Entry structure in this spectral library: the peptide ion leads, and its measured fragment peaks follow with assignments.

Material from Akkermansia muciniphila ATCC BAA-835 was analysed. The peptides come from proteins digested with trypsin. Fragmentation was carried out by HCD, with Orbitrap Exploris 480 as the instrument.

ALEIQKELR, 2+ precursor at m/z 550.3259
mz 120.081 intens 2
mz 129.090 intens 3
mz 129.102 intens 79
mz 130.087 intens 3
mz 131.108 intens 2
mz 136.076 intens 2
mz 147.113 intens 2
mz 155.118 intens 3
mz 157.134 intens 11 "a2"
mz 175.119 intens 5 "y1"
mz 183.114 intens 3
mz 185.128 intens 9 "b2"
mz 200.139 intens 19
mz 235.107 intens 2
mz 242.150 intens 4
mz 258.146 intens 6
mz 276.156 intens 7
mz 288.205 intens 6 "y2"
mz 314.171 intens 6 "b3"
mz 319.139 intens 2
mz 320.160 intens 3
mz 321.165 intens 4
mz 345.192 intens 4
mz 347.188 intens 2
mz 363.203 intens 6
mz 364.206 intens 8
mz 391.198 intens 3
mz 393.745 intens 5 "y6++"
mz 394.253 intens 2
mz 417.245 intens 4 "y3"
mz 434.241 intens 2
mz 435.242 intens 3
mz 436.235 intens 6
mz 449.264 intens 5 "y7-H2O++"
mz 450.231 intens 2
mz 458.264 intens 6 "y7++"
mz 506.277 intens 2
mz 512.335 intens 2
mz 513.793 intens 3
mz 514.285 intens 13
mz 514.794 intens 12
mz 520.326 intens 2
mz 533.244 intens 9
mz 541.307 intens 3
mz 545.343 intens 6 "y4"
mz 663.357 intens 8
mz 664.362 intens 14
mz 665.363 intens 18
mz 673.400 intens 12 "y5"
mz 734.394 intens 9
mz 735.397 intens 28
mz 736.398 intens 36
mz 744.402 intens 2
mz 786.483 intens 14 "y6"
mz 822.480 intens 6
mz 823.485 intens 20
mz 857.490 intens 4
mz 881.433 intens 2
mz 897.468 intens 6
mz 898.462 intens 35
mz 899.463 intens 100
mz 915.523 intens 16 "y7"
mz 952.532 intens 4
mz 985.537 intens 3
P(correct): 0.99

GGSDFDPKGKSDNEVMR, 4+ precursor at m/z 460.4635
mz 104.053 intens 9 "imm. M"
mz 110.071 intens 14
mz 115.050 intens 8 "b2"
mz 120.081 intens 16 "imm. F"
mz 129.102 intens 31
mz 130.086 intens 6
mz 141.102 intens 38
mz 147.112 intens 18
mz 157.133 intens 42
mz 159.113 intens 24
mz 169.097 intens 45
mz 175.119 intens 20 "y1"
mz 185.128 intens 14
mz 187.107 intens 7
mz 235.107 intens 8
mz 240.134 intens 15
mz 266.161 intens 10
mz 284.171 intens 28
mz 288.204 intens 17
mz 289.203 intens 8
mz 303.214 intens 9
mz 331.139 intens 7
mz 387.717 intens 9
mz 396.719 intens 7
mz 405.229 intens 12 "y3"
mz 412.241 intens 8
mz 415.208 intens 8
mz 420.883 intens 54 "y11+++"
mz 422.234 intens 7
mz 422.741 intens 16
mz 443.243 intens 11
mz 445.896 intens 15
mz 451.234 intens 16
mz 451.766 intens 22
mz 454.566 intens 7
mz 454.896 intens 9
mz 488.255 intens 8
mz 496.320 intens 6
mz 518.249 intens 13 "y9++"
mz 534.271 intens 9 "y4"
mz 538.297 intens 13
mz 546.589 intens 8 "y14+++"
mz 565.795 intens 7
mz 575.602 intens 11 "y15+++"
mz 582.295 intens 18 "y10++"
mz 596.292 intens 7
mz 630.820 intens 24 "y11++"
mz 637.365 intens 13
mz 641.843 intens 8
mz 647.334 intens 15
mz 648.328 intens 19
mz 681.403 intens 28
mz 717.356 intens 11
mz 733.346 intens 10
mz 734.343 intens 47
mz 735.352 intens 70
mz 752.440 intens 100
mz 774.425 intens 13
mz 792.426 intens 8
mz 823.477 intens 80
mz 843.463 intens 9
mz 844.469 intens 16
mz 850.368 intens 10 "y7"
mz 1035.487 intens 9 "y9"
P(correct): 0.99

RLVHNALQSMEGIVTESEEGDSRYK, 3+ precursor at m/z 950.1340
mz 105.574 intens 5
mz 105.611 intens 6
mz 105.648 intens 5
mz 129.102 intens 3 "y1-H2O"
mz 346.203 intens 10 "b6++"
mz 369.261 intens 6 "b3"
mz 402.746 intens 5 "b7++"
mz 405.144 intens 3 "int SMEG"
mz 466.775 intens 17 "b8++"
mz 501.286 intens 18 "b9-H2O++"
mz 506.321 intens 6 "b4"
mz 510.291 intens 23 "b9++"
mz 535.740 intens 5 "y9++"
mz 553.309 intens 23 "y4"
mz 561.815 intens 5
mz 566.807 intens 9 "b10-H2O++"
mz 575.812 intens 6 "b10++"
mz 600.260 intens 4 "y10++"
mz 620.365 intens 3 "b5"
mz 640.333 intens 21 "b11++"
mz 650.786 intens 12 "y11++"
mz 659.838 intens 4 "b12-H2O++"
mz 660.333 intens 7 "b12-NH3++"
mz 668.843 intens 100 "b12++"
mz 691.414 intens 6
mz 700.320 intens 13 "y12++"
mz 711.387 intens 26
mz 725.378 intens 44
mz 760.922 intens 3
mz 774.920 intens 20 "b14++"
mz 785.374 intens 7 "y14++"
mz 804.485 intens 14 "b7"
mz 816.439 intens 10 "b15-H2O++"
mz 825.442 intens 6 "b15++"
mz 854.401 intens 13 "y7"
mz 880.958 intens 6 "b16-H2O++"
mz 889.964 intens 6 "b16++"
mz 932.545 intens 12 "b8"
mz 933.527 intens 6
mz 933.977 intens 3
mz 941.486 intens 3
mz 944.135 intens 9 "parent-H2O+++"
mz 944.467 intens 22 "parent-NH3+++"
mz 983.442 intens 11 "y8"
mz 998.010 intens 4 "b18++"
mz 1019.576 intens 5 "b9"
mz 1062.532 intens 3 "b19++"
mz 1063.020 intens 6
mz 1070.476 intens 27 "y9"
mz 1148.564 intens 4
mz 1149.052 intens 7
mz 1150.609 intens 5 "b10"
mz 1181.523 intens 3
mz 1199.518 intens 18 "y10"
mz 1270.605 intens 3
mz 1279.659 intens 7 "b11"
mz 1282.548 intens 4 "y11-H2O"
mz 1300.564 intens 46 "y11"
mz 1336.684 intens 11 "b12"
mz 1338.663 intens 3
mz 1399.636 intens 26 "y12"
mz 1449.764 intens 9 "b13"
mz 1548.831 intens 4 "b14"
mz 1569.742 intens 8 "y14"
P(correct): 0.99